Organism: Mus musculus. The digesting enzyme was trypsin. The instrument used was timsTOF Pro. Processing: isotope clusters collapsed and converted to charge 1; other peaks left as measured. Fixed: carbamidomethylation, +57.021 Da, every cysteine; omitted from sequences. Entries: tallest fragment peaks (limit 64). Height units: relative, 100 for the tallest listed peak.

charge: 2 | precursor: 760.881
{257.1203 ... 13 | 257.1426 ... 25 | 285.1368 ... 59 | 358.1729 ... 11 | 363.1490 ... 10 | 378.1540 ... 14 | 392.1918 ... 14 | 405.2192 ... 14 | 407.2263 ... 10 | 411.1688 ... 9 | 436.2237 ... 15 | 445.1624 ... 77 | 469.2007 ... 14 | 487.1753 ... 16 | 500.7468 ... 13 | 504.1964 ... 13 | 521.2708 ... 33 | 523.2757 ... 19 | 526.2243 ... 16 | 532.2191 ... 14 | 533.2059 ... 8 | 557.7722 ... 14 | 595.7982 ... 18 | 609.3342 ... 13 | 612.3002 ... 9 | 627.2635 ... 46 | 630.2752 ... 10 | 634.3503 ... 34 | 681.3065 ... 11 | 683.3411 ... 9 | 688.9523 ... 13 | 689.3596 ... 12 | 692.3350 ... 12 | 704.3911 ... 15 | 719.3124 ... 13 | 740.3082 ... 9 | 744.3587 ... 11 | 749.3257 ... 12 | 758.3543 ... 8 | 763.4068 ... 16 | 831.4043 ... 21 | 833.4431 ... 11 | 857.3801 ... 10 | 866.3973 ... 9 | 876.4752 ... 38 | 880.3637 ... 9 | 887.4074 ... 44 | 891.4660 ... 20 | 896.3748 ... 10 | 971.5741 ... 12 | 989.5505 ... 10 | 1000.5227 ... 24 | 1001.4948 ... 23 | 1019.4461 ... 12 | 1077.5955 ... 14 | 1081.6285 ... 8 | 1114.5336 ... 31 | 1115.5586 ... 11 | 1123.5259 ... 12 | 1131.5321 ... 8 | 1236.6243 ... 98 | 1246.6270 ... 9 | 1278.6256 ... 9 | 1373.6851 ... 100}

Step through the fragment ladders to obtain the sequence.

The precursor appears at m/z 760.881 with charge 2+; its neutral mass is 1519.747 Da.

y ions read from the C-terminal end; the starting point is water plus a proton (19.018):
y(n) 407.2263: +388.2085 = a stretch of undetermined residues
y(n) 521.2708: +114.0445 = N
y(n) 634.3503: +113.0795 = L/I
y(n) 763.4068: +129.0565 = E
y(n) 876.4752: +113.0684 = L/I
y(n) 989.5505: +113.0753 = L/I
y(n) 1236.6243: +247.0738 = maybe C(+57.02) + S; order not shown
y(n) 1373.6851: +137.0608 = H
Last y ion to whole peptide (MH+): 147.07 = F

b series, read from the N-terminus, starting from a proton (1.007):
b2 285.1368: +284.1295 = maybe F + H; order not shown
b3 445.1624: +160.0256 = C(+57.02)
b(n) 758.3543: +313.1919 = a stretch of undetermined residues
b(n) 887.4074: +129.0531 = E
b(n) 1114.5336: +227.1262 = maybe A + R, or L/I + N, or Q + V; order not shown
End of the b ladder to MH+ - H2O: 388.21 = a stretch of undetermined residues

Joining the ladders at b 445.1624 and y 989.5505: 87.05 = S

That gives FHCSLLELN<gap 388.2085>; these steps do not settle the rest. Read L as L or I.

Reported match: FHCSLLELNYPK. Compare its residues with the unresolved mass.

YPK weighs 388.211, for the gap of 388.2085.
Peptide mass: 1519.749 Da (calculated).

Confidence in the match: 0.99
Fragment ions: 1373.6851 [y11]; 1236.6243 [y10]; 445.1624 [b3]; 285.1368 [b2]; 627.2635 [b5-H2O]; 887.4074 [b7]; 876.4752 [y7]; 634.3503 [y5]; 521.2708 [y4]; 1114.5336 [b9]; 257.1426 [a2]; 763.4068 [y6]; 557.7722 [b9 2+]; 500.7468 [b8 2+]; 407.2263 [y3]; 989.5505 [y8]; 758.3543 [b6]